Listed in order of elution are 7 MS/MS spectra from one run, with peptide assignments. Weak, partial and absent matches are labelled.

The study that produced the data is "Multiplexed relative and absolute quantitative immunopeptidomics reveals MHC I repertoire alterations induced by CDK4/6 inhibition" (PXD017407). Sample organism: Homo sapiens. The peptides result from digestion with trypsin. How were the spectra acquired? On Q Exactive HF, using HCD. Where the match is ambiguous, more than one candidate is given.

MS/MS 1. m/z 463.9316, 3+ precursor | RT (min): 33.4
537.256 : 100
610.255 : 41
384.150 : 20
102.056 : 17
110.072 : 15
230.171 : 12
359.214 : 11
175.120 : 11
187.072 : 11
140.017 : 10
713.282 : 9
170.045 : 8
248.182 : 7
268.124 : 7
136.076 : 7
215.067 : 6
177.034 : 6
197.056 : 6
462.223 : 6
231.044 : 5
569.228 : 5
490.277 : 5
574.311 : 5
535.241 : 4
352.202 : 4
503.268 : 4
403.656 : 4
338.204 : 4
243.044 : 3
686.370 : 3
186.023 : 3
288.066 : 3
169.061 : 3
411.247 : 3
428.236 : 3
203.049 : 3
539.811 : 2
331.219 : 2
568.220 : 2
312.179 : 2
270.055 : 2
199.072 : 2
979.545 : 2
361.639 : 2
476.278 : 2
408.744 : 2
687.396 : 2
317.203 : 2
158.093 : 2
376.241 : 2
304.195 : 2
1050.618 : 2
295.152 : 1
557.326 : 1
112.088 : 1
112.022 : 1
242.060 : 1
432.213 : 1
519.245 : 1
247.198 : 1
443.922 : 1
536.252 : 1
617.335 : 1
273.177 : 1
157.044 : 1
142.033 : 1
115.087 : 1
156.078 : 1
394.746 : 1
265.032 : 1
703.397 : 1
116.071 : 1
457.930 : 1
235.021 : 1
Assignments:
  175.120 y1 +R
  312.179 y2 +H
  411.247 y3 +V
  574.311 y4 +Y
  687.396 y5 +I
  703.397 b4
  352.202 b4^2
  408.744 b5^2 +I
  979.545 b6 +Y
  490.277 b6^2
  539.811 b7^2 +V
  158.093 y1-NH3
  295.152 y2-NH3
  557.326 b3-NH3
  686.370 b4-NH3
  457.930 parent-H2O^3
  102.056 Imm-E
  110.072 Imm-H
  112.088 Imm-R-NH3
  136.076 Imm-Y
  230.171 cleaved tag
Top candidate: [TMT6plex]-RTSEIYVHR
Estimated probability: 65%
Other possibilities: anything else (prob. 35%)
Observed mass: 1388.773 Da

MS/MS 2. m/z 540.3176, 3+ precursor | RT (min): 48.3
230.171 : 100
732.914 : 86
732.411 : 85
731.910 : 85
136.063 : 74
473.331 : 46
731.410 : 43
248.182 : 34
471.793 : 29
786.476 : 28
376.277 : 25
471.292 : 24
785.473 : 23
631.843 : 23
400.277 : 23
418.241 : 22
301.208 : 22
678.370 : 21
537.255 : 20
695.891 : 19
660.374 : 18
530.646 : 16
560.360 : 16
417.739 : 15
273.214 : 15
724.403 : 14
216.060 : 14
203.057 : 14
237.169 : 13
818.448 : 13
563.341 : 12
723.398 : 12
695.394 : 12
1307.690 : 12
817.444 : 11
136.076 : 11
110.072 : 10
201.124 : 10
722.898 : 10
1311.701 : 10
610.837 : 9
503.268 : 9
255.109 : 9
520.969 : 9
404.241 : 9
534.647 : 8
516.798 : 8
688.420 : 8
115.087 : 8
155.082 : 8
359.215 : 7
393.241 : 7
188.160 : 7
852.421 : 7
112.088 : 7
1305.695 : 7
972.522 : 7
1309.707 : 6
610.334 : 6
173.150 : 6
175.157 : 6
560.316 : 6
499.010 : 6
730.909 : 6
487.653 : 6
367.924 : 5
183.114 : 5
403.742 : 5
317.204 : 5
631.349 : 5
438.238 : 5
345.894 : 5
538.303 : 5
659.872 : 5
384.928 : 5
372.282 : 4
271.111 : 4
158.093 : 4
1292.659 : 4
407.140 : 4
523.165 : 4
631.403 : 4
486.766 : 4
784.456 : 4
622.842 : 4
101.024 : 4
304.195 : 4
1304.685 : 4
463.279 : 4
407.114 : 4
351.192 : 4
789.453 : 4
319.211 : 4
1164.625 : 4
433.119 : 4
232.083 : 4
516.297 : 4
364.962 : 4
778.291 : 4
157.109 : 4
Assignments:
  376.277 y1 +K[TMT6plex]
  473.331 y2 +P
  237.169 y2^2
  560.360 y3 +S
  631.403 y4 +A
  688.420 y5 +G
  785.473 y6 +P
  393.241 y6^2
  471.292 y7^2 +R
  610.334 y9^2 +YD
  659.872 y10^2 +V
  301.208 b1 +[TMT6plex]-A
  400.277 b2 +V
  563.341 b3 +Y
  678.370 b4 +D
  417.739 b5^2 +R
  817.444 b5-NH3
  273.214 a1
  372.282 a2
  534.647 parent-NH3^3
  112.088 Imm-R-NH3
  136.076 Imm-Y
  230.171 cleaved tag
  610.837 y9^2 iso1
Top candidate: [TMT6plex]-AVYDRPGASPK[TMT6plex]
Estimated probability: 99%
Other possibilities: none
PTMs: a TMT 6/10/11-plex tag on the N-terminus and a TMT 6/10/11-plex tag on K11
Protein: Nuclear pore complex protein Nup160 (NUP160, Q12769)
Observed mass: 1617.931 Da

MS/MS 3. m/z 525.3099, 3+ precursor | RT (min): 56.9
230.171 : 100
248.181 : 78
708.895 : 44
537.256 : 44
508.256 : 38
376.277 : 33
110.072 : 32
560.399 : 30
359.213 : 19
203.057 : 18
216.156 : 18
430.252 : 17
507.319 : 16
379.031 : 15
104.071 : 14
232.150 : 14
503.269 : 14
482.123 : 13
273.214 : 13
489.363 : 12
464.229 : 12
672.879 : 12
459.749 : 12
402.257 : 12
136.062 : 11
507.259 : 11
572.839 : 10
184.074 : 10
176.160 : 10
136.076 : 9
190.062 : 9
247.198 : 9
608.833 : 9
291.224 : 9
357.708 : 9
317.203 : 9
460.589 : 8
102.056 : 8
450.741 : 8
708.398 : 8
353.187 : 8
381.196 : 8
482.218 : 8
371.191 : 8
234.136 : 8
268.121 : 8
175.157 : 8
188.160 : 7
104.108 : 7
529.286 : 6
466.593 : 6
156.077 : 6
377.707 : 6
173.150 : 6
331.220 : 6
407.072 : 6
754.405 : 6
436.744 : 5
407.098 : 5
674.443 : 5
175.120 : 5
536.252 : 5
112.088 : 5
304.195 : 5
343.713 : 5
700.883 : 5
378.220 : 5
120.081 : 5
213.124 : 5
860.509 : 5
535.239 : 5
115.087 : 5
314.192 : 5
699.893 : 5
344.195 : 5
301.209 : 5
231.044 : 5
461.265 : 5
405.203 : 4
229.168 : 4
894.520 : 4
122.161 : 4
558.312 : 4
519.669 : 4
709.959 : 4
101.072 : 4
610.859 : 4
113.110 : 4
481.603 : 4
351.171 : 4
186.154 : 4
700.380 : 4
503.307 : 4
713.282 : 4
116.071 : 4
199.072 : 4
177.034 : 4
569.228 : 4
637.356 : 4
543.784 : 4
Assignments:
  376.277 y1 +K[TMT6plex]
  489.363 y2 +L
  560.399 y3 +A
  674.443 y4 +N
  860.509 y6 +GE
  572.839 y8^2 +QR
  637.356 y9^2 +E
  301.209 b1 +[TMT6plex]-A
  430.252 b2 +E
  558.312 b3 +Q
  357.708 b4^2 +R
  450.741 b6^2 +GE
  754.405 b5-NH3
  377.707 b5-NH3^2
  273.214 a1
  402.257 a2
  101.072 Imm-Q
  102.056 Imm-E
  112.088 Imm-R-NH3
  230.171 cleaved tag
Top candidate: [TMT6plex]-AEQRGENALK[TMT6plex]
Estimated probability: 99%
Other possibilities: none
PTMs: a TMT 6/10/11-plex tag on the N-terminus and a TMT 6/10/11-plex tag on K10
Observed mass: 1572.908 Da

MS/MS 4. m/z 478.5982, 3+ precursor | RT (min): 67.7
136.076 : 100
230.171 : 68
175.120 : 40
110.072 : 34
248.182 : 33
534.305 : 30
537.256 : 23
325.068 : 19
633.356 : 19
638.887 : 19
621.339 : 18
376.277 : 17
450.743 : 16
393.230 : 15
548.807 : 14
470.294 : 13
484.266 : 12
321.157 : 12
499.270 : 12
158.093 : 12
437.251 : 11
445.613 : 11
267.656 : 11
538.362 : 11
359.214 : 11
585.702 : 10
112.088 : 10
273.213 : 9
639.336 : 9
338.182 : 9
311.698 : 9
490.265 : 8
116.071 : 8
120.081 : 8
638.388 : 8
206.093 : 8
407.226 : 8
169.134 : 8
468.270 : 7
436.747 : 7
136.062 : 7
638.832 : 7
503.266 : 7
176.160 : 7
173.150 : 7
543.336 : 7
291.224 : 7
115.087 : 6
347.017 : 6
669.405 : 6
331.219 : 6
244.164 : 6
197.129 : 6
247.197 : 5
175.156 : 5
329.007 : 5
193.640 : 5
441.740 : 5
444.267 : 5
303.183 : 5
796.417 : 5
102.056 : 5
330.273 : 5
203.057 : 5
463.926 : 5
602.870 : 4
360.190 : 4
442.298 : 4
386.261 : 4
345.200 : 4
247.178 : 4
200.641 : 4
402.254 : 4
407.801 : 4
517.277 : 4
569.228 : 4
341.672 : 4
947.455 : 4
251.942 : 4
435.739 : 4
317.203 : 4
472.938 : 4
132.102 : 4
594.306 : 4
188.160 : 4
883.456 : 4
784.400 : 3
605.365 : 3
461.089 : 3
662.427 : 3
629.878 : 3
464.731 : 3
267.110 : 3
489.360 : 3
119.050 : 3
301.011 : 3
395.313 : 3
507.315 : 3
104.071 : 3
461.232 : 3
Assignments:
  175.120 y1 +R
  338.182 y2 +Y
  437.251 y3 +V
  534.305 y4 +P
  267.656 y4^2
  621.339 y5 +S
  784.400 y6 +Y
  947.455 y7 +Y
  193.640 b1^2 +[TMT6plex]-R
  244.164 b2^2 +T
  407.226 b4^2 +YY
  450.743 b5^2 +S
  499.270 b6^2 +P
  548.807 b7^2 +V
  158.093 y1-NH3
  321.157 y2-NH3
  517.277 y4-NH3
  470.294 b2-NH3
  633.356 b3-NH3
  796.417 b4-NH3
  883.456 b5-NH3
  441.740 b5-H2O^2
  490.265 b6-H2O^2
  360.190 internal PVY
  112.088 Imm-R-NH3
  136.076 Imm-Y
  230.171 cleaved tag
Top candidate: [TMT6plex]-RTYYSPVYR
Estimated probability: 99%
Other possibilities: none
PTMs: a TMT 6/10/11-plex tag on the N-terminus
Protein: Plakophilin-4 (PKP4, Q99569)
Observed mass: 1432.773 Da

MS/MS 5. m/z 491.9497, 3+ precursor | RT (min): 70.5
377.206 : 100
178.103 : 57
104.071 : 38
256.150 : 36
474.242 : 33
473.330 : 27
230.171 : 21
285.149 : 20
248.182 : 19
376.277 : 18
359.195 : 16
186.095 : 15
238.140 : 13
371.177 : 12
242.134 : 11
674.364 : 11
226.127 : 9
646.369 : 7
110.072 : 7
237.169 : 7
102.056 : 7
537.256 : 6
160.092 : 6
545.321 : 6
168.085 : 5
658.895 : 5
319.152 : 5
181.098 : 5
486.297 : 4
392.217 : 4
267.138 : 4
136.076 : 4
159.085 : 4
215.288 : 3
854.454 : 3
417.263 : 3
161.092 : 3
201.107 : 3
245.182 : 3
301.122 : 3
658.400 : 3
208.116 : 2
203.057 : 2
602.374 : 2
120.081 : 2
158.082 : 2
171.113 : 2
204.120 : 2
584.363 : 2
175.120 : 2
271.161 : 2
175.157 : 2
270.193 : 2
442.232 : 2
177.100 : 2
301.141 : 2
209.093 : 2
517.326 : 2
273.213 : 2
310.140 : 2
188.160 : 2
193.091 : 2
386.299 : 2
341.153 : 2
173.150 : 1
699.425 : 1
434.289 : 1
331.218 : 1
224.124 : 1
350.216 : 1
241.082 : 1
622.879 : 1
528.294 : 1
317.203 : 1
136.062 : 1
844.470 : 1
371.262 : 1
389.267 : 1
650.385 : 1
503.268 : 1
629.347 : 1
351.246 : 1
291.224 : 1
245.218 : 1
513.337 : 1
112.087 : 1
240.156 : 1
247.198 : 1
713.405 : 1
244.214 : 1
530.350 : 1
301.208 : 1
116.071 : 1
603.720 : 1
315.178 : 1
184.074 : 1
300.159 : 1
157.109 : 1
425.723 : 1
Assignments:
  376.277 y1 +K[TMT6plex]
  473.330 y2 +P
  237.169 y2^2
  602.374 y3 +E
  270.193 b2 +RI
  417.263 b3 +F
  545.321 b4 +Q
  674.364 b5 +E
  584.363 y3-H2O
  528.294 b4-NH3
  377.206 b6-H2O^2
  854.454 b7-H2O
  389.267 a3
  517.326 a4
  646.369 a5
  102.056 Imm-E
  112.087 Imm-R-NH3
  120.081 Imm-F
  230.171 cleaved tag
Top candidate: RIFQEPTEPK[TMT6plex]
Estimated probability: 99%
Other possibilities: none
PTMs: a TMT 6/10/11-plex tag on K10
Protein: Ribonucleoside-diphosphate reductase subunit M2 (RRM2, P31350)
Observed mass: 1472.827 Da

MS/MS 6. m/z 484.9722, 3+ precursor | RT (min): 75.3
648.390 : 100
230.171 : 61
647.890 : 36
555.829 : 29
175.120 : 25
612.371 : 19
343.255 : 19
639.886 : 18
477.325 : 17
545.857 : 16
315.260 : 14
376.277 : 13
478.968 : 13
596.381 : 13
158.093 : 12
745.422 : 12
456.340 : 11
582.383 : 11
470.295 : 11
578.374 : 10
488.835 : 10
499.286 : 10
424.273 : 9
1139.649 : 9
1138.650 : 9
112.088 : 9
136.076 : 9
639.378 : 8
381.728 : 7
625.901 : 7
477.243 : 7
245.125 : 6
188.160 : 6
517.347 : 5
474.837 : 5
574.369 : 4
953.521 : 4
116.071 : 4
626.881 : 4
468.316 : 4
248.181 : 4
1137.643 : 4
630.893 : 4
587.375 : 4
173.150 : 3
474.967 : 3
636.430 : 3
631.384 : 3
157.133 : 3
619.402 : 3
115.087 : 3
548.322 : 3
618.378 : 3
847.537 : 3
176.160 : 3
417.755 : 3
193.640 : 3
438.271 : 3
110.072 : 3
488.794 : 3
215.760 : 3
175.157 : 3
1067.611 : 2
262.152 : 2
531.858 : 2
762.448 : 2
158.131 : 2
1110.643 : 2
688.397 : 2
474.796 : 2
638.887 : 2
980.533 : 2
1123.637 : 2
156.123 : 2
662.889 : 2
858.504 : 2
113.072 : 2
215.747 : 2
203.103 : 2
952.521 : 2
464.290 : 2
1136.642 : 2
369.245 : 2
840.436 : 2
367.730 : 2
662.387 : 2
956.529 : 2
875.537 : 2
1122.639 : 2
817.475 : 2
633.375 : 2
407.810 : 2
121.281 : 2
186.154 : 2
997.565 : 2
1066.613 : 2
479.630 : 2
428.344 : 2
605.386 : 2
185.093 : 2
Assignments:
  175.120 y1 +R
  262.152 y2 +S
  477.243 y5 +GGT
  417.755 y6^2 +K[TMT6plex]
  997.565 y7 +Y
  499.286 y7^2
  1110.643 y8 +I
  555.829 y8^2
  343.255 b1 +[TMT6plex]-I
  456.340 b2 +I
  619.402 b3 +Y
  488.835 b4^2 +K[TMT6plex]
  517.347 b5^2 +G
  545.857 b6^2 +G
  596.381 b7^2 +T
  158.093 y1-NH3
  245.125 y2-NH3
  817.475 y6-NH3
  980.533 y7-NH3
  587.375 b7-H2O^2
  630.893 b8-H2O^2
  631.384 b8-NH3^2
  315.260 a1
  428.344 a2
  478.968 parent-H2O^3
  112.088 Imm-R-NH3
  136.076 Imm-Y
  230.171 cleaved tag
Top candidate: [TMT6plex]-IIYK[TMT6plex]GGTSR
Estimated probability: 99%
Other possibilities: none
PTMs: a TMT 6/10/11-plex tag on the N-terminus and a TMT 6/10/11-plex tag on K4
Protein: Gelsolin (GSN, P06396)
Observed mass: 1451.895 Da

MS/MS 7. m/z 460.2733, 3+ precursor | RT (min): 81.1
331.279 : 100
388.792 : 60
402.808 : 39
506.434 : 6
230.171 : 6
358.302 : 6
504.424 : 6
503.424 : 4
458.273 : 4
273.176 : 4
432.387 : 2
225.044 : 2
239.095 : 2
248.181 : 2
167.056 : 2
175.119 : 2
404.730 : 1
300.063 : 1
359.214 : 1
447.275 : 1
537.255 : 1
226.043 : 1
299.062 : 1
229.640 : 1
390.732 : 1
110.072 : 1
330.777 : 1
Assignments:
  175.119 y1 +R
  458.273 y4 +PVS
  229.640 y4^2
  404.730 b5^2
  230.171 cleaved tag
Top candidate: [TMT6plex]-RTFSSIPVSR
Estimated probability: 50%
Other possibilities: anything else (prob. 50%)
Observed mass: 1377.798 Da